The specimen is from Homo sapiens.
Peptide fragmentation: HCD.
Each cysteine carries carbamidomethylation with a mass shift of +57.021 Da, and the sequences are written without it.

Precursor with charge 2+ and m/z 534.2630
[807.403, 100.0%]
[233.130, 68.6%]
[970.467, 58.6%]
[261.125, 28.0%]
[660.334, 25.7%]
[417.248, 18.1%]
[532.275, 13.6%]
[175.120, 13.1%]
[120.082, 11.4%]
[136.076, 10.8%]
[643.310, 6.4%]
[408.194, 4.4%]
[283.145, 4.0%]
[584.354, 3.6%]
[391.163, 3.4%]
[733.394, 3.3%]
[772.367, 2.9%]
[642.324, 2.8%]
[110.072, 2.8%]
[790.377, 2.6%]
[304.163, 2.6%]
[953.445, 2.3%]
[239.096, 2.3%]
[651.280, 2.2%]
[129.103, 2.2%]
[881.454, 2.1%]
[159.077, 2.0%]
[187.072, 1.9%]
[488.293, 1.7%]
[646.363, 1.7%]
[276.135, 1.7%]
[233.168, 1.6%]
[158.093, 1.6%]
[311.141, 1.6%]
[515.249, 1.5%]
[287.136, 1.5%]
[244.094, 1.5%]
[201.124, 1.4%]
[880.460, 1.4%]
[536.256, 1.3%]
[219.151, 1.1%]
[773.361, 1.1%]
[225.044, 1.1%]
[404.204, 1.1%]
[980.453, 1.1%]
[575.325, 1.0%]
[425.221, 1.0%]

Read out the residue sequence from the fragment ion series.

In neutral form, the 2+ precursor at m/z 534.2630 has a mass of 1066.511 Da.

We read the y series from the C-terminus, starting from water plus a proton (19.018):
y1 175.120: +156.102 = R
y2 304.163: +129.043 = E
y3 417.248: +113.085 = L/I
y4 532.275: +115.027 = D
y5 660.334: +128.059 = Q
y6 807.403: +147.069 = F
y7 970.467: +163.064 = Y
From the last y ion to the whole peptide (MH+): 97.05 = P

With a proton (1.007) as the starting point, the b ladder from the N-terminus reads:
b2 261.125: +260.118 = possibly L/I + M(+15.99), or P + Y
b3 408.194: +147.069 = F
b4 536.256: +128.062 = Q
b5 651.280: +115.024 = D
(MH+ - H2O) less the final b ion: 398.23 = an unresolved gap

The peptide in the match is PYFQDLER, at 1066.508 Da by calculation. Caveat: nothing in these steps tells L from I.

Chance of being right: 99%
Fragment matches:
  120.082 F immonium
  136.076 Y immonium
  158.093 y_1-NH3
  175.120 y_1
  233.130 a_2
  244.094 QD internal
  261.125 b_2
  276.135 FQ internal
  283.145 YF-CO internal
  287.136 y_2-NH3
  304.163 y_2
  311.141 YF internal
  391.163 FQD internal
  404.204 y_6^2
  408.194 b_3
  417.248 y_3
  515.249 y_4-NH3
  532.275 y_4
  536.256 b_4
  642.324 y_5-H2O
  643.310 y_5-NH3
  651.280 b_5
  660.334 y_5
  790.377 y_6-NH3
  807.403 y_6
  953.445 y_7-NH3
  970.467 y_7